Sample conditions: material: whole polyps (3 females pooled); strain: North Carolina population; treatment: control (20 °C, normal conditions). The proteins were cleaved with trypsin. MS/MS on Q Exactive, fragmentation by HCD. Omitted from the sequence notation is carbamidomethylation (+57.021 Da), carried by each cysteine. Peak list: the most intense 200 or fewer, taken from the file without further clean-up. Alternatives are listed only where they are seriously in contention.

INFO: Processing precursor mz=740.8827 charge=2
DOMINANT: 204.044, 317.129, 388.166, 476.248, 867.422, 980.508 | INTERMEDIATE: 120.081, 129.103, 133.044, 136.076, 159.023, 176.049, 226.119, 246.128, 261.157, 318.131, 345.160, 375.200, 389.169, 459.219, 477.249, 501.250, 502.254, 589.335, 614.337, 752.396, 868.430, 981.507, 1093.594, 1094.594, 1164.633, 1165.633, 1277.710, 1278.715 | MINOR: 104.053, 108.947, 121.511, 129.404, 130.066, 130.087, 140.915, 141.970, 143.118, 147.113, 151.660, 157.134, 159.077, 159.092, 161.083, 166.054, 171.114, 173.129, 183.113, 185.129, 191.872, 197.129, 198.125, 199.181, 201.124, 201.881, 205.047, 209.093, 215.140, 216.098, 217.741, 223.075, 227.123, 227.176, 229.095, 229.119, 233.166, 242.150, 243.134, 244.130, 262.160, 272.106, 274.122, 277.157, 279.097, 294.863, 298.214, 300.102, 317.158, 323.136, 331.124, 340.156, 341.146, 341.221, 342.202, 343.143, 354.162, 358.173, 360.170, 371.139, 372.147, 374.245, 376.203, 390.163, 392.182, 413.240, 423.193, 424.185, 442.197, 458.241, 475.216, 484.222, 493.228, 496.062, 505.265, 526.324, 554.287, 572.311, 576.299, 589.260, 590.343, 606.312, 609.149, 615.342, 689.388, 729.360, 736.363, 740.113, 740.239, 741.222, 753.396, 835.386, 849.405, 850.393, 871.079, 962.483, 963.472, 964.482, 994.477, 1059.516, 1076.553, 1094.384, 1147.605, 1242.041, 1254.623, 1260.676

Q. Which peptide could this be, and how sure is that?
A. [Carbamyl]-CLALLDYLTNNK (0.90)

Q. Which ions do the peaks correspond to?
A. 147.113 -> y(1), 261.157 -> y(2), 375.200 -> y(3), 476.248 -> y(4), 589.335 -> y(5), 752.396 -> y(6), 867.422 -> y(7), 980.508 -> y(8), 1093.594 -> y(9), 1164.633 -> y(10), 1277.710 -> y(11), 204.044 -> b(1), 317.129 -> b(2), 388.166 -> b(3), 501.250 -> b(4), 614.337 -> b(5), 729.360 -> b(6), 129.103 -> y(1)-H2O, 130.087 -> y(1)-NH3, 244.130 -> y(2)-NH3, 358.173 -> y(3)-NH3, 458.241 -> y(4)-H2O, 459.219 -> y(4)-NH3, 572.311 -> y(5)-NH3, 849.405 -> y(7)-H2O, 850.393 -> y(7)-NH3, 1147.605 -> y(10)-NH3, 1260.676 -> y(11)-NH3, 176.049 -> a(1), 360.170 -> a(3), 157.134 -> internal LA-CO, 185.129 -> internal LA, 197.129 -> internal LT-H2O, 199.181 -> internal LL-CO, 201.124 -> internal LD-CO, 215.140 -> internal LT, 216.098 -> internal TN, 227.176 -> internal LL, 229.095 -> internal NN, 229.119 -> internal LD, 277.157 -> internal YL, 279.097 -> internal DY, 298.214 -> internal LAL, 342.202 -> internal LLD, 392.182 -> internal LDY, 413.240 -> internal ALLD, 493.228 -> internal DYLT, 505.265 -> internal LLDY, 133.044 -> immonium C(cam), 136.076 -> immonium Y, 205.047 -> b(1) 13C, 262.160 -> y(2) 13C, 318.131 -> b(2) 13C, 376.203 -> y(3) 13C, 389.169 -> b(3) 13C, 477.249 -> y(4) 13C, 502.254 -> b(4) 13C, 590.343 -> y(5) 13C, 615.342 -> b(5) 13C, 753.396 -> y(6) 13C, 868.430 -> y(7) 13C, 981.507 -> y(8) 13C, 1094.594 -> y(9) 13C, 1165.633 -> y(10) 13C, 1278.715 -> y(11) 13C

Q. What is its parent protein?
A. Vitellogenin (NEMVEDRAFT_v1g205229, A7S177), residues 48 to 59.

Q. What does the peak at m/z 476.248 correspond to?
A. The peak at m/z 476.248 is the ion y(4), which here means the last 4 residues (TNNK), charge 1+.